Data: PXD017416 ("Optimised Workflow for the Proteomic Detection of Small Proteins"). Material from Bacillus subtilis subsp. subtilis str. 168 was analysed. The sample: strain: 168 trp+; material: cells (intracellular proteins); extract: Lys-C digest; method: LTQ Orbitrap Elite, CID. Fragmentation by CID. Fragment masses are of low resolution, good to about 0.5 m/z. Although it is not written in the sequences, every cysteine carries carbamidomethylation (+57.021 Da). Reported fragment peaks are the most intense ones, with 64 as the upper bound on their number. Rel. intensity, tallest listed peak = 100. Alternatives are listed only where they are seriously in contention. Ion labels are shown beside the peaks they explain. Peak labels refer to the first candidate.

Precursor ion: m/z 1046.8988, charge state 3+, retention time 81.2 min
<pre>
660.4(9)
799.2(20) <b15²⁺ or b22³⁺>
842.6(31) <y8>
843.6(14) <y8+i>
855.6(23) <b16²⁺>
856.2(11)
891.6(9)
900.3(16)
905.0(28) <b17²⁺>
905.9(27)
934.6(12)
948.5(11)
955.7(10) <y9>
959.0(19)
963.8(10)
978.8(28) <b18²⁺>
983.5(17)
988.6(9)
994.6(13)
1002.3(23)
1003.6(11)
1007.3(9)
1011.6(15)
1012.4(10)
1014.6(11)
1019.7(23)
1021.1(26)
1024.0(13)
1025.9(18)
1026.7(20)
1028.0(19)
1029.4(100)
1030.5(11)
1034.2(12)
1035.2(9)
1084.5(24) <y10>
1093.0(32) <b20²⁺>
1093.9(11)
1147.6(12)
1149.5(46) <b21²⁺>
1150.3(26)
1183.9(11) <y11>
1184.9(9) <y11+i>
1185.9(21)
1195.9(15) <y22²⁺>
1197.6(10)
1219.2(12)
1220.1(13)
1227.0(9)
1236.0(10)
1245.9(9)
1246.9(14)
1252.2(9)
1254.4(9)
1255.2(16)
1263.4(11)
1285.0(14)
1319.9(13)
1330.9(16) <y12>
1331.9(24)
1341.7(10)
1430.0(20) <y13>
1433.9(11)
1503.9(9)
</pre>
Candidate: ARIGITHFAQSELGDIVFVELPEVGAEIK - very likely
Modifications: none
Chemical formula: C143H228N36O43
Theoretical neutral mass: 3137.6761 Da
Bonds covered: 7 of 28
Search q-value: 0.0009
Source protein: Glycine cleavage system H protein (gcvH, O32174)
Protein positions: 23-51
Neutral mass: 3137.675 Da
Order taken from the database: A1-H7, F8-I16, P22-K29